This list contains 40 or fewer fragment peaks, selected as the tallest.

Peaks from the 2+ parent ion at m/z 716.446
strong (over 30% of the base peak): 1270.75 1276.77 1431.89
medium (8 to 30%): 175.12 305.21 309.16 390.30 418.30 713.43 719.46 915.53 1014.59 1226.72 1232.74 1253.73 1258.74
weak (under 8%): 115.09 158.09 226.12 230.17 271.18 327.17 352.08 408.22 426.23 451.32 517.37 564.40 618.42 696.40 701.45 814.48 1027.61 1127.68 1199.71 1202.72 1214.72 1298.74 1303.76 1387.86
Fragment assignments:
y1 +R	175.12
y6	713.43
y7 +T	814.48
y8 +T	915.53
y9 +V	1014.59
b1 +(tmtpro)-I	418.30
b2 +V	517.37
b3 +T	618.42
b4 +T	719.46
y1-NH3	158.09
y2-NH3	271.18
y6-NH3	696.40
b4-H2O	701.45
b7-H2O	1027.61
a1	390.30
parent	1431.89
int TPQ-H2O	309.16
int TPQ	327.17
int PQTV	426.23
intact tag	305.21
Match: (tmtpro)-IVTTPQTVLR
Match probability: 0.99
Formula: C58[13C]7H115N15[15N]2O18; Monoisotopic mass: 1430.8782 Da; Explained intensity: 43%; Backbone bonds with an ion: 5 of 9; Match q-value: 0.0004; Protein match: Large ribosomal subunit protein bL21m (MRPL21, Q7Z2W9); Location: 185-194; Protein's organism: Homo sapiens; Measured neutral mass: 1430.877 Da

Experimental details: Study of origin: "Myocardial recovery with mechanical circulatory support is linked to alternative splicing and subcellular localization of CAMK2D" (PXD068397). Taxonomy: Homo sapiens. Digest: trypsin. Recorded on Q Exactive HF-X. Fragment m/z values are singly charged equivalents where a charge could be assigned, and as recorded otherwise.